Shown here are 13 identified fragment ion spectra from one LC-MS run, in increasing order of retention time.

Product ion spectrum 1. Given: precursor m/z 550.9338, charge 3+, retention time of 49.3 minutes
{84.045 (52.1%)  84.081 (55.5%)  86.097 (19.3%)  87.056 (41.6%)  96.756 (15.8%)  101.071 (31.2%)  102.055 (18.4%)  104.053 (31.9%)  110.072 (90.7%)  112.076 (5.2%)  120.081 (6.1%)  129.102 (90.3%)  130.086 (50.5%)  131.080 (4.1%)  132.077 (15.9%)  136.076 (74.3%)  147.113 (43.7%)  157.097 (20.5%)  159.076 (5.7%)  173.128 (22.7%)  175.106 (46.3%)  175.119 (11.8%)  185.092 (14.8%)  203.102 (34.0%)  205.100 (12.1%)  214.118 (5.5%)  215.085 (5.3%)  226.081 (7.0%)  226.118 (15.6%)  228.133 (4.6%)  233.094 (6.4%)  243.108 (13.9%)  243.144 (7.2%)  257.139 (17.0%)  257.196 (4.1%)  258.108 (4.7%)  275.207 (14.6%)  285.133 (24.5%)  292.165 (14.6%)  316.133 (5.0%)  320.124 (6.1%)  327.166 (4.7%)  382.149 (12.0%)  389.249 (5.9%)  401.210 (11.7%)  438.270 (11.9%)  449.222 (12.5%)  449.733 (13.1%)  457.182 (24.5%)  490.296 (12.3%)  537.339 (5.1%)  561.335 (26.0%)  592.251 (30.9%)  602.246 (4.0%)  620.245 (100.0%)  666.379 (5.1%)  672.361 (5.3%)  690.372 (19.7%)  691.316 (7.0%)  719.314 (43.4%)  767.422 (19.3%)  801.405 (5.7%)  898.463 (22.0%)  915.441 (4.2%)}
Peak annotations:
147.113: y1
275.207: y2
389.249: y3
490.296: y4
561.335: y5
690.372: y6
285.133: b2
457.182: b4
620.245: b5
719.314: b6
129.102: y1-18
130.086: y1-17
257.196: y2-18
672.361: y6-18
801.405: y7-17
401.210: y7-17(2+)
915.441: y8-17
382.149: b3-18
257.139: a2
592.251: a5
691.316: a6
214.118: internal-VN
243.108: internal-NQ
243.144: internal-NK
258.108: internal-QE
320.124: internal-FDG
84.045: imm(E-18)
84.081: imm(K-17)
87.056: imm(N)
101.071: imm(Q)
102.055: imm(E)
110.072: imm(H)
120.081: imm(F)
136.076: imm(Y)
Hits:
#1 HFDGYVNQEATNKK, probability 99%
Mods: none
Measured neutral mass: 1649.780 Da
Order not fixed by the main ion series: H1-F2, D3-G4, N7-Q8

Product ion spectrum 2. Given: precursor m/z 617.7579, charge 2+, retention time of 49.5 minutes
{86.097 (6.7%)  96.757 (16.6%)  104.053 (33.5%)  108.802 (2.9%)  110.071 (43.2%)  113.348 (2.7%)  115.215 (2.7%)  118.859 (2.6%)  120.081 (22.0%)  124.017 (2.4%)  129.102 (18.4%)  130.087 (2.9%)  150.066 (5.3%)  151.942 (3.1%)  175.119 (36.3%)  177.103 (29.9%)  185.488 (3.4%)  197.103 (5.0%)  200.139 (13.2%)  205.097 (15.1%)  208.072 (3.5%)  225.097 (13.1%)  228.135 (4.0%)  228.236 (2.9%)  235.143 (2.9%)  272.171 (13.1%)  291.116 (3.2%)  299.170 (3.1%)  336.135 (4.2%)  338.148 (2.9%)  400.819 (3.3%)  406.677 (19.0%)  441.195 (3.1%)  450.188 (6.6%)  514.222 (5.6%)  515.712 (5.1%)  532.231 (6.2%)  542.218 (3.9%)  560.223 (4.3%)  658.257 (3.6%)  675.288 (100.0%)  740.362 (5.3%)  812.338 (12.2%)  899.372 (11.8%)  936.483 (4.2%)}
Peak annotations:
175.119: y1
675.288: y5
338.148: y5(2+)
812.338: y6
406.677: y6(2+)
899.372: y7
450.188: y7(2+)
515.712: y8(2+)
205.097: b2
336.135: b3
560.223: b5
658.257: y5-17
441.195: y7-18(2+)
542.218: b5-18
177.103: a2
532.231: a5
197.103: internal-SH-28
225.097: internal-SH
104.053: imm(M)
110.071: imm(H)
120.081: imm(F)
Hits:
#1 GFMSHPQC(+57.02)DR, probability 99%
Mods: carbamidomethylation on C8
Measured neutral mass: 1233.501 Da
Order not fixed by the main ion series: G1-F2, P6-D9

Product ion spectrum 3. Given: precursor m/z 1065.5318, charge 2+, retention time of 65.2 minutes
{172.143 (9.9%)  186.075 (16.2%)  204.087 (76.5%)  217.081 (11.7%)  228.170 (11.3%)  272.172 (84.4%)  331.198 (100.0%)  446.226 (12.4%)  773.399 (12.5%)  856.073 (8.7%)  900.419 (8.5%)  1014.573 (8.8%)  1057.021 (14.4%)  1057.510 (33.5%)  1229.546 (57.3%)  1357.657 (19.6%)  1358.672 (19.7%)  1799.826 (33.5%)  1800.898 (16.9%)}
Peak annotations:
331.198: y3
446.226: y4
1229.546: y11
1357.657: y12
217.081: b2
773.399: b7
1799.826: b16
900.419: b16(2+)
1057.021: precursor-17(2+)
228.170: internal-VK
Hits:
#1 SEVKETVKPELNSNEDPSK, probability 90%
Mods: none
Measured neutral mass: 2129.049 Da
Order not fixed by the main ion series: S1-E2, V3-V7, P9-E15, P17-K19

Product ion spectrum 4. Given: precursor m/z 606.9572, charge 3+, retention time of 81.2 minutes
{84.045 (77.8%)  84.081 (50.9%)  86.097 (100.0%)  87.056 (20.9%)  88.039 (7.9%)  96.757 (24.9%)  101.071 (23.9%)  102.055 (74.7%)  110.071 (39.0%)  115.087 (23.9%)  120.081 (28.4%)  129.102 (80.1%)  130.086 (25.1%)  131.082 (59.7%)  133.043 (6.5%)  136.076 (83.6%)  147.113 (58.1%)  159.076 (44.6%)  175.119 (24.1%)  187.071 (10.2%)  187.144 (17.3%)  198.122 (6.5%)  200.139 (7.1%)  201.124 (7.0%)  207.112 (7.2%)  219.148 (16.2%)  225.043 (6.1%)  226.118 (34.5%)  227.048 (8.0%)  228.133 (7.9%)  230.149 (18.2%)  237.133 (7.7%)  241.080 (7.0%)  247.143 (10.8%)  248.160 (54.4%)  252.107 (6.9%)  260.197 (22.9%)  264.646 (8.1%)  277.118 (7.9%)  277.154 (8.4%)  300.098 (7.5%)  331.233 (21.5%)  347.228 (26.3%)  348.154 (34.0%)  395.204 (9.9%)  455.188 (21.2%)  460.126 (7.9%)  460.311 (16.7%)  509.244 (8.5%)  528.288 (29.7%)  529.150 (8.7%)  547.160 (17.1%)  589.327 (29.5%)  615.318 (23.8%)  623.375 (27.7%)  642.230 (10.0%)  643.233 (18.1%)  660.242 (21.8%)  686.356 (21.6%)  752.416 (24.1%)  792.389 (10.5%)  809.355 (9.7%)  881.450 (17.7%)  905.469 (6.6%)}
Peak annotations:
147.113: y1
248.160: y2
347.228: y3
460.311: y4
623.375: y5
752.416: y6
159.076: b2
395.204: b4
509.244: b5
809.355: b8
129.102: y1-18
130.086: y1-17
131.082: a2
230.149: a3
84.045: imm(E-18)
84.081: imm(K-17)
86.097: imm(L/I)
87.056: imm(N)
88.039: imm(D)
101.071: imm(Q)
102.055: imm(E)
110.071: imm(H)
136.076: imm(Y)
Hits:
#1 SAVHNQDGEEEYLVTK, probability 99%
Mods: none
Measured neutral mass: 1817.850 Da
Order not fixed by the main ion series: S1-A2, V3-H4, Q6-G8

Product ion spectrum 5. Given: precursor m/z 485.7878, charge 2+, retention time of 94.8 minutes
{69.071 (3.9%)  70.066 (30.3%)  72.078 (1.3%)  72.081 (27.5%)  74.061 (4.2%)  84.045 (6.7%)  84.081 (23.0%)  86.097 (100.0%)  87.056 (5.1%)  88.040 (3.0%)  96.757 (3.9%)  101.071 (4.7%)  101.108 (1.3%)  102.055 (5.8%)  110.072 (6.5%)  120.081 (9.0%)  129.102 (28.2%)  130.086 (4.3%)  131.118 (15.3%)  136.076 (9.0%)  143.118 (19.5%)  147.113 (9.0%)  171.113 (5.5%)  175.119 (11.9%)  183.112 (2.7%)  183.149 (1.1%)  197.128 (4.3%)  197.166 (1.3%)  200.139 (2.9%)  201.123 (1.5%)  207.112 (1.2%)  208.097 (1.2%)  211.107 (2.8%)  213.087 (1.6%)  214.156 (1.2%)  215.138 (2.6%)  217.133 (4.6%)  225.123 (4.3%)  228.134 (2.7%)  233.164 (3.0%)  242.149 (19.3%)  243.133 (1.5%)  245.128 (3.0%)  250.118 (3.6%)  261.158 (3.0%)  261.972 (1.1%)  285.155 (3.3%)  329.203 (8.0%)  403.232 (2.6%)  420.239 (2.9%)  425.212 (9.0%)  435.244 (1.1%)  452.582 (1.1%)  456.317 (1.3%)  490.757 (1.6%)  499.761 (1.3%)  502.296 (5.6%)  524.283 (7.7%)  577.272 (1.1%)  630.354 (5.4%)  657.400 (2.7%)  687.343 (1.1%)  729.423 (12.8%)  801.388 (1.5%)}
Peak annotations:
175.119: y1
403.232: y3
502.296: y4
630.354: y5
729.423: y6
242.149: b2
420.239: y7-18(2+)
225.123: b2-17
214.156: a2
200.139: internal-QV-28
228.134: internal-QV
72.081: imm(V)
84.045: imm(E-18)
86.097: imm(L/I)
101.071: imm(Q)
102.055: imm(E)
Hits:
#1 IQVQVVER, probability 99%
Mods: none
Measured neutral mass: 969.561 Da
Order not fixed by the main ion series: I1-Q2, V6-E7
Likely interfering peptide: GLNYVYSR/2 at m/z 486.25, with b2 171.113, b3 285.155, y3 425.212, y4 524.283, y5 687.343, y6 801.388

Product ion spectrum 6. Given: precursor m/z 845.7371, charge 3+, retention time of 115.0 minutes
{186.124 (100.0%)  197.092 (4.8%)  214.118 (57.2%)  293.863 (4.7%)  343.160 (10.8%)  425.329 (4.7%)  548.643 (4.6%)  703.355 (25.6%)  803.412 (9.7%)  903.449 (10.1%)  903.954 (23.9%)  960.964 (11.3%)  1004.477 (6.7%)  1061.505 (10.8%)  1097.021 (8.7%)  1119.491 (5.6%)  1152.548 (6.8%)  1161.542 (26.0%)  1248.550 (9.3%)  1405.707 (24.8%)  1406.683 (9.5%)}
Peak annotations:
1405.707: y13
703.355: y13(2+)
803.412: y15(2+)
903.449: y17(2+)
960.964: y18(2+)
1004.477: y19(2+)
1061.505: y20(2+)
1097.021: y21(2+)
1161.542: y22(2+)
214.118: b2
343.160: b3
197.092: b2-17
186.124: a2
Hits:
#1 NVEANSDAESLPSPTRPSSQYSAK, probability 90%
Mods: none
Measured neutral mass: 2534.189 Da
Order not fixed by the main ion series: N1-V2, A8-E9, S10-L11, P12-K24

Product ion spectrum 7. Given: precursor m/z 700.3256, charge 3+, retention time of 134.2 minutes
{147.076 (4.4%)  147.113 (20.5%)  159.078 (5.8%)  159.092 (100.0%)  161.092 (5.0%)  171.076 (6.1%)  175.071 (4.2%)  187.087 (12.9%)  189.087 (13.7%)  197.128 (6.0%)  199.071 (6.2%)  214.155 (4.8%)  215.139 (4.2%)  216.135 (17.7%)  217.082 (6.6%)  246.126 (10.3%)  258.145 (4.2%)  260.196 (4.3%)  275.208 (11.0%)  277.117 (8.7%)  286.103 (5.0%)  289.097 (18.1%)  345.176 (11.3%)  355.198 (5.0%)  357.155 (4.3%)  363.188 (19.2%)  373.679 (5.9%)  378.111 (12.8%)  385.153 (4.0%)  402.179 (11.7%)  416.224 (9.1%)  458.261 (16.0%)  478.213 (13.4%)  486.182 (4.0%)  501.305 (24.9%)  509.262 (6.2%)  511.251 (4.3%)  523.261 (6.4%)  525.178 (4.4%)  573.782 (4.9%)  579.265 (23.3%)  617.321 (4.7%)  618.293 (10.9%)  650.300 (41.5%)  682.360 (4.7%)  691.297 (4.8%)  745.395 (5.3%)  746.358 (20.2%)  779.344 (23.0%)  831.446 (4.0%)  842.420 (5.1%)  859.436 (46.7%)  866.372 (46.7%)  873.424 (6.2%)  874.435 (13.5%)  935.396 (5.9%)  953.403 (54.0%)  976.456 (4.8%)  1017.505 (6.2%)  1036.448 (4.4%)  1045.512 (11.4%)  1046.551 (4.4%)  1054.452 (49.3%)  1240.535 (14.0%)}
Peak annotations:
147.113: y1
363.188: y3
478.213: y4
579.265: y5
650.300: y6
779.344: y7
866.372: y8
953.403: y9
1054.452: y10
1240.535: y11
216.135: b2
345.176: b3
458.261: b4
618.293: b5
746.358: b6
373.679: b6(2+)
859.436: b7
1045.512: b8
523.261: b8(2+)
573.782: b9(2+)
258.145: y2-18
935.396: y9-18
1036.448: y10-18
842.420: b7-17
147.076: internal-SS-28
161.092: internal-TS-28
171.076: internal-TS-18
175.071: internal-SS
189.087: internal-TS
199.071: internal-SE-18
217.082: internal-SE
289.097: internal-C(+57.02)Q
402.179: internal-LC(+57.02)Q
159.092: imm(W)
Hits:
#1 SKELC(+57.02)QIWTSSEATDSEK, probability 99%
Mods: carbamidomethylation on C5
Measured neutral mass: 2097.955 Da
Order not fixed by the main ion series: S1-K2, S16-E17

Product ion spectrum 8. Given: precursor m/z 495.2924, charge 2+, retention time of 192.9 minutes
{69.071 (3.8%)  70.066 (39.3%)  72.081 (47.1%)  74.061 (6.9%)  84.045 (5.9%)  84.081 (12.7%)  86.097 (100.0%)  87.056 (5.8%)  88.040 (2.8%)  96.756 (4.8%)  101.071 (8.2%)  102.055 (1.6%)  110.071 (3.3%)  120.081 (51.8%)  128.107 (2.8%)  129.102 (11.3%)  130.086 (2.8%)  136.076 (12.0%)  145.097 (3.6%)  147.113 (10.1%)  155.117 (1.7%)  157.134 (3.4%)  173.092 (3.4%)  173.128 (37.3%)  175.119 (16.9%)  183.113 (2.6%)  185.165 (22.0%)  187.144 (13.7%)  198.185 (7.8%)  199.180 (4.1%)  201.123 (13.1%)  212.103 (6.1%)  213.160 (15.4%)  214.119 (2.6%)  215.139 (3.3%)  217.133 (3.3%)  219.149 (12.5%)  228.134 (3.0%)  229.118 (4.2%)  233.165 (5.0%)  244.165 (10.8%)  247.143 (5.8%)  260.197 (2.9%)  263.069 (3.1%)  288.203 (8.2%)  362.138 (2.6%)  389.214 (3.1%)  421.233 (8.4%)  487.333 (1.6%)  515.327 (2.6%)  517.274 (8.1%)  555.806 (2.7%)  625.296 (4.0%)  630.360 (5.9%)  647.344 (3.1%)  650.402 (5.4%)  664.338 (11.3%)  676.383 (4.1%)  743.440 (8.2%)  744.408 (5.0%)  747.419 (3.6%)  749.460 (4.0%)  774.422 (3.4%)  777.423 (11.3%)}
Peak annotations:
175.119: y1
389.214: y3
517.274: y4
664.338: y5
777.423: y6
213.160: b2
185.165: a2
228.134: internal-QV
72.081: imm(V)
84.045: imm(Q-17)
86.097: imm(L/I)
88.040: imm(D)
101.071: imm(Q)
120.081: imm(F)
Hits:
#1 VLLFQVDR, probability 98%
Mods: none
Measured neutral mass: 988.570 Da
Order not fixed by the main ion series: V1-L2, V6-D7

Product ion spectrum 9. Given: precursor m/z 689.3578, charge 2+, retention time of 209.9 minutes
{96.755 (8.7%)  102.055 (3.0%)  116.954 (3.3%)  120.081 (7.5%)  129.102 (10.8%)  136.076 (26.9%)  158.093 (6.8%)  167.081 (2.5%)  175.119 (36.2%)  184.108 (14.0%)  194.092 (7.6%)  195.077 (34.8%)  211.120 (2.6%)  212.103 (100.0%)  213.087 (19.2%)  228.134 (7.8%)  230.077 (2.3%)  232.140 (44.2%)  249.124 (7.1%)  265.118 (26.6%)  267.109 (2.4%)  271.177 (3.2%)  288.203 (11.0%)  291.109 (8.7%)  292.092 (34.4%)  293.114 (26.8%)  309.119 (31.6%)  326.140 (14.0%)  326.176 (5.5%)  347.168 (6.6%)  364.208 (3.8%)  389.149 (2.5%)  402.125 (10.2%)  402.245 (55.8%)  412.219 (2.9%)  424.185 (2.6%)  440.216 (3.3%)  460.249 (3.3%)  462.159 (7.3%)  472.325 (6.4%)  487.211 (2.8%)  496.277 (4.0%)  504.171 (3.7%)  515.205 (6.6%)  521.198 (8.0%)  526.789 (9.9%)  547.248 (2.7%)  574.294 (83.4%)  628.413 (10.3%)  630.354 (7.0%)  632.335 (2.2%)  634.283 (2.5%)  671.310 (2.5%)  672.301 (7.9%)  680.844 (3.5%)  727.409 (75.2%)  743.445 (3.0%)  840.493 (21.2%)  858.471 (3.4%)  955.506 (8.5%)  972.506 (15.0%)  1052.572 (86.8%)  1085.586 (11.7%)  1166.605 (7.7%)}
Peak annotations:
175.119: y1
232.140: y2
347.168: y3
460.249: y4
630.354: y6
727.409: y7
364.208: y7(2+)
840.493: y8
1052.572: y10
526.789: y10(2+)
1166.605: y11
632.335: y12(2+)
212.103: b2
158.093: y1-17
194.092: b2-18
195.077: b2-17
309.119: b3-17
521.198: b5-17
634.283: b6-17
184.108: a2
680.844: precursor-17(2+)
213.087: internal-PD
424.185: internal-PNPD
440.216: internal-NPDI
496.277: internal-PGLLD
Hits:
#1 NPNPDIPGLLDGR, probability 99%
Mods: none
Measured neutral mass: 1376.701 Da
Order not fixed by the main ion series: P4-D5, G8-L9

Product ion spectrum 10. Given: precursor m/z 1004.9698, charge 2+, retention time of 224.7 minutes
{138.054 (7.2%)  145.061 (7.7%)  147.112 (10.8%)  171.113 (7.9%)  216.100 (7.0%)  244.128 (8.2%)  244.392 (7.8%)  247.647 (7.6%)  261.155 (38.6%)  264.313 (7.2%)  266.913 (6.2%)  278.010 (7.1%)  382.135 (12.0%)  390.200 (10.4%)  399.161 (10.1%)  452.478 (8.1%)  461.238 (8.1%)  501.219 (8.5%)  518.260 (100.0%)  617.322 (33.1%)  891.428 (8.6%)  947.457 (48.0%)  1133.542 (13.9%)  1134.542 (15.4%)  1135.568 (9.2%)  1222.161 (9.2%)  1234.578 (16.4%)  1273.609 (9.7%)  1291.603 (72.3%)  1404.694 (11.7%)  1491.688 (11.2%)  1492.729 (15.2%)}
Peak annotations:
147.112: y1
261.155: y2
390.200: y3
461.238: y4
518.260: y5
617.322: y6
947.457: y9
1133.542: y10
1234.578: y11
1291.603: y12
1404.694: y13
145.061: b2
1491.688: b15
244.128: y2-17
1273.609: y12-18
399.161: b5-18
171.113: internal-LG
216.100: internal-SQ
1134.542: y10 13C
Hits:
#1 SGGSQTSLGTWGSWVGAENK, probability 99%
Mods: none
Measured neutral mass: 2007.925 Da
Order not fixed by the main ion series: S1-G2, G3-S7, G12-W14

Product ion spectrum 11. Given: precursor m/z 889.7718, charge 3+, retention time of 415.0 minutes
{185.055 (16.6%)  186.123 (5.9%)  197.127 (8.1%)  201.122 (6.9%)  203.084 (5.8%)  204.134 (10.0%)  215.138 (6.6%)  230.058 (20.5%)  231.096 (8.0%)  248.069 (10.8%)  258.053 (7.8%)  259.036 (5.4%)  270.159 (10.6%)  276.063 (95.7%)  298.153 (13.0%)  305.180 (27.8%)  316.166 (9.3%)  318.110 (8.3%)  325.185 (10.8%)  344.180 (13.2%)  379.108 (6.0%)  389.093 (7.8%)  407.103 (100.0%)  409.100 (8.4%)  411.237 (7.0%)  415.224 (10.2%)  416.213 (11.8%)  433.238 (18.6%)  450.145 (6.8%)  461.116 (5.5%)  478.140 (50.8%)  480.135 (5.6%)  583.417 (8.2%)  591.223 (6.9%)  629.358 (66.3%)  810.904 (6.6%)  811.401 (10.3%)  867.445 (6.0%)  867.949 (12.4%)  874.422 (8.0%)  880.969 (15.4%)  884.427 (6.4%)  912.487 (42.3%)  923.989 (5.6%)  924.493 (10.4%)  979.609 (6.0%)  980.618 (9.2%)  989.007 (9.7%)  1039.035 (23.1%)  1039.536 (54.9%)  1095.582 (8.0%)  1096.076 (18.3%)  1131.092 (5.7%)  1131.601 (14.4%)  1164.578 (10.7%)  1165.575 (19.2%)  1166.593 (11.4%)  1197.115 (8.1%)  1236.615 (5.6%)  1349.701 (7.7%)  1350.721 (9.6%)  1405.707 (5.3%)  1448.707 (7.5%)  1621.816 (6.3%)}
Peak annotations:
204.134: y2
305.180: y3
433.238: y4
629.358: y6
912.487: y8
1164.578: y10
1405.707: y12
810.904: y14(2+)
867.445: y15(2+)
923.989: y16(2+)
1039.035: y18(2+)
1095.582: y19(2+)
1131.092: y20(2+)
276.063: b2
407.103: b3
478.140: b4
591.223: b5
186.123: y2-18
415.224: y4-18
416.213: y4-17
258.053: b2-18
389.093: b3-18
248.069: a2
379.108: a3
450.145: a4
197.127: internal-PV
201.122: internal-LS
203.084: internal-MA
215.138: internal-IT
231.096: internal-TE
316.166: internal-MAI
318.110: internal-DMA
325.185: internal-PVQ
344.180: internal-ITE
811.401: y14(2+) 13C
867.949: y15(2+) 13C
924.493: y16(2+) 13C
1039.536: y18(2+) 13C
1096.076: y19(2+) 13C
1131.601: y20(2+) 13C
Hits:
#1 C(+57.02)DMAITELLSQLQHDPWPVQTGK, probability 99%
Mods: carbamidomethylation on C1
Measured neutral mass: 2666.294 Da
Order not fixed by the main ion series: C1-D2, T6-E7, S10-Q11, L12-Q13, H14-D15, P16-W17, P18-V19, G22-K23

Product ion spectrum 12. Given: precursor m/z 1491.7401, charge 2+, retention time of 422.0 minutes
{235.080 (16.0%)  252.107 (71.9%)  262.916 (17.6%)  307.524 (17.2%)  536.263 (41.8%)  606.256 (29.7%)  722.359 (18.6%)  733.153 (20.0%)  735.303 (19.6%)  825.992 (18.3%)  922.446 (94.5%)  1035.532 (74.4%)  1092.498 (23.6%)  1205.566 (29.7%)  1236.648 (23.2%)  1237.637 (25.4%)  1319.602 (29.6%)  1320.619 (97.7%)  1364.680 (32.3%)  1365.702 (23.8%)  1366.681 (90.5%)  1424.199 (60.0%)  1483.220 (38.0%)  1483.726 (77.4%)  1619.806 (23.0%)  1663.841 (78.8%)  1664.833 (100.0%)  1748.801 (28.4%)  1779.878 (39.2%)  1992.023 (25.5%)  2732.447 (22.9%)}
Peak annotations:
536.263: y6
922.446: y10
1035.532: y11
1364.680: y14
1663.841: y16
252.107: b2
606.256: b5
735.303: b6
1319.602: b11
235.080: b2-17
1483.220: precursor-17(2+)
1483.726: precursor-17(2+) 13C
1664.833: y16 13C
Hits:
#1 HNPEQEKEVLDWIETVIGESLSGSSAK, probability 90%
Mods: none
Measured neutral mass: 2981.466 Da
Order not fixed by the main ion series: H1-N2, P3-Q5, K7-D11, W12-I13, E14-V16, G18-L21, S22-K27

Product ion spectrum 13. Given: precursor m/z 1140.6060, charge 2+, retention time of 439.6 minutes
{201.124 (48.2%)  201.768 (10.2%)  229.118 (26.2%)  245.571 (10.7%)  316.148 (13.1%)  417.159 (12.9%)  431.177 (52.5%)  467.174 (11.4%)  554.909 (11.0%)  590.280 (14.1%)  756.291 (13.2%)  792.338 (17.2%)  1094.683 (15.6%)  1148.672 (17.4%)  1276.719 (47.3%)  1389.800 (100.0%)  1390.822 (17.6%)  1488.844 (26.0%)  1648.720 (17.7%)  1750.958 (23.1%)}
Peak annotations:
1276.719: y11
1389.800: y12
1488.844: y13
1750.958: y15
229.118: b2
316.148: b3
431.177: b4
792.338: b7
201.124: a2
417.159: internal-SDVD
Hits:
#1 DLSDVDFVIEAVFEALEIKK, probability 90%
Mods: none
Measured neutral mass: 2279.197 Da
Order not fixed by the main ion series: D1-L2, D6-F7, E10-K20

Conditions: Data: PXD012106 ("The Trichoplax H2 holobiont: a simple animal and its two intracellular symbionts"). The sample derives from Trichoplax sp. H2. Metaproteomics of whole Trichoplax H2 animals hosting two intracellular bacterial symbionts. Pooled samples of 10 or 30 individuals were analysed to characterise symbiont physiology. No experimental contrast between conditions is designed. Recorded for this sample: material: whole animals. Cleavage enzyme: trypsin. Instrument = Q Exactive; fragmentation = HCD.